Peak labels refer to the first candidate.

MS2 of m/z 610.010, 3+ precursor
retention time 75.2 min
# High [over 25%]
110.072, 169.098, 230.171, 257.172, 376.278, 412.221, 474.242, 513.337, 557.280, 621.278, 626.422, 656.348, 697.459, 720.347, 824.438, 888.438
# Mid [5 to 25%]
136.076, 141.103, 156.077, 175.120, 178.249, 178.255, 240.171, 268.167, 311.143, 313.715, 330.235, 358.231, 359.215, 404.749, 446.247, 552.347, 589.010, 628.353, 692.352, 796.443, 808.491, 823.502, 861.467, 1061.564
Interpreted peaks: y1 +K(tmt) at 376.28, y2 +H at 513.34, y2^2+ at 257.17, y3 +L at 626.42, y3^2+ at 313.72, y4 +A at 697.46, b1 +(tmt)-E at 359.22, b2 +D at 474.24, b3 +M(ox) at 621.28, b4 +V at 720.35, y5-NH3 at 808.49, y5-NH3^2+ at 404.75, b3-CH4SO at 557.28, b4-CH4SO at 656.35, a2 at 446.25, a4 at 692.35, internal P(ox)AVQ at 412.22, H immonium at 110.07, intact tag at 230.17
Proposed sequence: (tmt)-EDM(ox)VP(ox)AVQALHK(tmt)
Match probability: 0.40
Not ruled out: -

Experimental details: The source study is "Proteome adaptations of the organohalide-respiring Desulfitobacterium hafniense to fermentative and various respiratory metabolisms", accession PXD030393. The sample derives from Desulfitobacterium hafniense DCB-2. The sample: strain: DCB-2; material: cells; extract: OFF-Gel peptide fraction; fraction: 05. Protein digestion was performed with trypsin. How were the spectra acquired? On Orbitrap Fusion Lumos, using HCD.